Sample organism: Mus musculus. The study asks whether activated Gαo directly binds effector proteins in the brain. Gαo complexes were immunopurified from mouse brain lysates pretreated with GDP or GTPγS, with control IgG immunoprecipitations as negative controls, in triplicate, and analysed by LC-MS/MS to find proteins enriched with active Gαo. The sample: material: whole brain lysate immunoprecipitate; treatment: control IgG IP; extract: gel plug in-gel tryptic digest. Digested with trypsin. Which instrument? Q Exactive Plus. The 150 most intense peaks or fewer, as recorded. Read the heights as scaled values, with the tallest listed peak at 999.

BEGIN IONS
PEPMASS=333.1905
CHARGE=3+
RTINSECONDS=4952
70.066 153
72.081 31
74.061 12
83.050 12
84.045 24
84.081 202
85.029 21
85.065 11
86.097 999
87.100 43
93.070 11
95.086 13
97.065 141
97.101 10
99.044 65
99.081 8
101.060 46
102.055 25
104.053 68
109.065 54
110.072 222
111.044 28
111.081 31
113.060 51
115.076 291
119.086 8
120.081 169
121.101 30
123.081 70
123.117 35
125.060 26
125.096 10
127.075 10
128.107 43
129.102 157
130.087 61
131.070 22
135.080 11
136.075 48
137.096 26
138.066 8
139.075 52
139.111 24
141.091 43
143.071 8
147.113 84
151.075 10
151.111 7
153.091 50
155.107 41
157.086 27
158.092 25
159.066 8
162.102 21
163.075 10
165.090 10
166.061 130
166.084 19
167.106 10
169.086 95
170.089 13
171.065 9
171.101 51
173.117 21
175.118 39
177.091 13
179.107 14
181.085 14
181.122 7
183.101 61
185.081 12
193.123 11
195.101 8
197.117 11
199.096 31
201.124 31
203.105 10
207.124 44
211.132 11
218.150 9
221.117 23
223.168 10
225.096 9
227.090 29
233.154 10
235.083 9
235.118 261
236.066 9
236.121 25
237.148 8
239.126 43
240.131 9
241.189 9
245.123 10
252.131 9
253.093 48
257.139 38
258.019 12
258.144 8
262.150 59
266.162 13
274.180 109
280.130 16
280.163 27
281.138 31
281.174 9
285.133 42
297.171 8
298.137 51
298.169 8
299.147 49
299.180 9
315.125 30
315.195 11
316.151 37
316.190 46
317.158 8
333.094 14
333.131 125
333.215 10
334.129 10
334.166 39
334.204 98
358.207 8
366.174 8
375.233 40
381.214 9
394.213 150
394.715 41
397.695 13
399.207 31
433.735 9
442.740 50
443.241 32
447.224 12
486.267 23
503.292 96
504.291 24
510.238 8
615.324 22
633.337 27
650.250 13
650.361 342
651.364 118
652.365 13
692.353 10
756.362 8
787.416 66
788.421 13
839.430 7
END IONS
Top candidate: LPHFQLSR
Posterior probability: 0.99
Alternative assignments: none close
PTMs: none; Error: -0.8 ppm; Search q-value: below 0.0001; Species: Mus musculus; Order not shown by the fragments: none
Peak labels: 70.066 [immonium P], 84.045 [immonium Q-NH3], 86.097 [immonium L/I], 87.100 [immonium L/I 13C], 110.072 [immonium H], 120.081 [immonium F], 158.092 [y1-NH3], 175.118 [y1], 201.124 [int LS], 207.124 [int PH-CO], 235.118 [int PH], 236.121 [int PH 13C], 245.123 [y2-NH3], 257.139 [int HF-CO], 258.144 [int HF-CO 13C], 262.150 [y2], 285.133 [int HF], 358.207 [y3-NH3], 375.233 [y3], 394.213 [y6++], 394.715 [y6++ 13C], 433.735 [y7-H2O++], 442.740 [y7++], 443.241 [y7++ 13C], 486.267 [y4-NH3], 503.292 [y4], 504.291 [y4 13C], 633.337 [y5-NH3], 650.361 [y5], 651.364 [y5 13C], 652.365 [y5 13C2], 787.416 [y6], 788.421 [y6 13C]